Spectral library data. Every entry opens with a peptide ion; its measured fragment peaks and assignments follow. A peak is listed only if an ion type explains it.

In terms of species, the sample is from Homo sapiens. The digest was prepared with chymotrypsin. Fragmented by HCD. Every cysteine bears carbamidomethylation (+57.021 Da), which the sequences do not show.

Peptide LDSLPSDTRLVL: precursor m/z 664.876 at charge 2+
201.124	55	a2
229.119	152	b2
298.141	225	b3-H2O
316.151	277	b3
411.225	68	b4-H2O
450.763	161	y8(2+)
601.405	139	y5
803.464	72	y7
900.518	999	y8
1100.634	65	y10
1215.658	30	y11
Reliability: high, 99%

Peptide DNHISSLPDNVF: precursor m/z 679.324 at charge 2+
120.081	142	imm. F
166.087	201	y1
186.124	85	int NV-CO
213.088	290	int PD
214.119	66	int NV
265.155	132	y2
327.131	849	int PDN
349.127	55	b3-H2O
367.137	360	b3
426.200	317	int PDNV
452.227	59	a4
480.222	407	b4
547.252	76	b10(2+)
549.245	68	b5-H2O
567.254	240	b5
574.252	125	y5-NH3
588.274	85	b11-NH3(2+)
591.279	221	y5
596.785	209	b11(2+)
636.276	303	b6-H2O
654.286	207	b6
739.376	128	a7
749.360	999	b7-H2O
767.370	693	b7
979.451	236	b9
1065.499	68	a10
1075.483	46	b10-H2O
1076.473	61	b10-NH3
1093.494	573	b10
1192.563	47	b11
Reliability: high, 99%

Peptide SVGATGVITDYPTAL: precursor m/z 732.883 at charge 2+
132.102	238	y1
136.076	429	imm. Y
159.113	293	a2
171.113	158	int PT-CO
173.092	120	int AT
181.098	338	int PT-H2O
187.108	205	b2
199.108	263	int PT
203.139	387	y2
215.139	89	int IT
244.130	226	b3
252.135	189	int PTA-H2O
270.145	160	int PTA
287.172	88	a4
304.188	68	y3
315.167	104	b4
383.230	196	y4-H2O
398.205	125	b5-H2O
401.241	999	y4
455.227	217	b6-H2O
473.237	73	b6
544.310	69	a7
554.295	352	b7-H2O
564.305	165	y5
572.305	179	b7
667.379	168	b8-H2O
685.389	113	b8
883.453	120	b10-H2O
901.464	354	b10
1046.516	276	b11-H2O
1064.528	275	b11
1244.617	69	b13-H2O
Reliability: high, 99%